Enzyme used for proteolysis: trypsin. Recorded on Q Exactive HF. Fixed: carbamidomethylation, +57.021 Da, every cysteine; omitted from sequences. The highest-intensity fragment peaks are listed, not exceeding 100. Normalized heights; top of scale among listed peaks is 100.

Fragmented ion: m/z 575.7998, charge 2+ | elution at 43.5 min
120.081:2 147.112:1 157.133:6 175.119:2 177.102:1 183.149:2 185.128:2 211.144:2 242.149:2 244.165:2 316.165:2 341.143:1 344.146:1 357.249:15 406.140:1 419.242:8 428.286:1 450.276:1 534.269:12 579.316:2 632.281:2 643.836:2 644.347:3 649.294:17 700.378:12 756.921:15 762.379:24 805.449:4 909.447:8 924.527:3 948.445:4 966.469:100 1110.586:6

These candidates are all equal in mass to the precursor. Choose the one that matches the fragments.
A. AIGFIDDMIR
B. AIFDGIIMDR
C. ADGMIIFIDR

AIGFIDDMIR, choice A.

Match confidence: high, 99%
Fragment ions:
mz,ion
120.08,Imm-F
157.13,a2
175.12,y1
185.13,b2
242.15,b3
344.15,internal IDD
419.24,y3
534.27,y4
649.29,y5
762.38,y6
909.45,y7
966.47,y8